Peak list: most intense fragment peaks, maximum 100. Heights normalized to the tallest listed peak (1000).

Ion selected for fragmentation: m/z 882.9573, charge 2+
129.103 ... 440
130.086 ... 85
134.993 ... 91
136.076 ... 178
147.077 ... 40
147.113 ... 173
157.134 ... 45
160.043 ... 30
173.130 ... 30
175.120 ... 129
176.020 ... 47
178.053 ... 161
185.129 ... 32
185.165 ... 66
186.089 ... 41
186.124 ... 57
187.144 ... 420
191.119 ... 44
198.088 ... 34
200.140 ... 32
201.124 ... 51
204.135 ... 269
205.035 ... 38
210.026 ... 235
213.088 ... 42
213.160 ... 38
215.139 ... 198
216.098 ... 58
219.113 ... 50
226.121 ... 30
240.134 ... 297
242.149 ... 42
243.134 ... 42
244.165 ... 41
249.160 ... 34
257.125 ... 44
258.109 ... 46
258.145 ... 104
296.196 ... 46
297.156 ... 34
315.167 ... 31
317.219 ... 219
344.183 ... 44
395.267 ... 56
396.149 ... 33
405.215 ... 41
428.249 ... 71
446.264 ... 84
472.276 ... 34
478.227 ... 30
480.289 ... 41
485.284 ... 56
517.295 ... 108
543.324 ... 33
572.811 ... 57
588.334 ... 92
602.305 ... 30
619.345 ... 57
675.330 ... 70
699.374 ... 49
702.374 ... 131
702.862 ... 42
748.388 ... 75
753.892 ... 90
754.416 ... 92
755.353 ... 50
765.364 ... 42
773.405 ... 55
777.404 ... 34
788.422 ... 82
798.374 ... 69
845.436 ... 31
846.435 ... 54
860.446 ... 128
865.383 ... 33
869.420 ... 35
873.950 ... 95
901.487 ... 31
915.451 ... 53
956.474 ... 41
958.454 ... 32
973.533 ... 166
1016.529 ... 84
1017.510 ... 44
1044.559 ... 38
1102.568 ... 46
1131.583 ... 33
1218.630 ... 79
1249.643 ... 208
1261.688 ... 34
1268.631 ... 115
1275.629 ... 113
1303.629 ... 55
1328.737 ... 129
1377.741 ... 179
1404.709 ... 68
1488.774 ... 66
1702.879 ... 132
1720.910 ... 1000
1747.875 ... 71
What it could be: {"LSTSSASSALSAPSTEIR": 0.90}
Elemental formula: C72H125N21O30
Calculated monoisotopic mass: 1763.8901 Da
Precursor mass error: +5.6 ppm
Intensity explained: 10%
Cleavages seen: 9 of 17
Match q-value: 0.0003
Measured neutral mass: 1763.900 Da
Assigned peaks: 973.533 -> y9 | 702.374 -> y6 | 175.120 -> y1 | 860.446 -> y8 | 873.950 -> p-H2O²⁺ | 1218.630 -> y12 | 773.405 -> y7 | 201.124 -> b2 | 1044.559 -> y10 | 1131.583 -> y11 | 173.130 -> a2

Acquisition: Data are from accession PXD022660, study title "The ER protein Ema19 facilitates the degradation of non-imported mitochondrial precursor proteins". Organisms in this study: Chlamydomonas reinhardtii and Saccharomyces cerevisiae. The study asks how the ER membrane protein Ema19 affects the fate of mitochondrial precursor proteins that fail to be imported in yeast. Experimental condition: material: cell lysate; medium: full medium with 2% glucose; extract: GFP-Trap co-immunoprecipitation, on-bead tryptic digest. The peptides come from proteins digested with trypsin. Measured on Q Exactive HF. Fragment peaks have been charge-reduced to 1+ wherever their charge could be determined.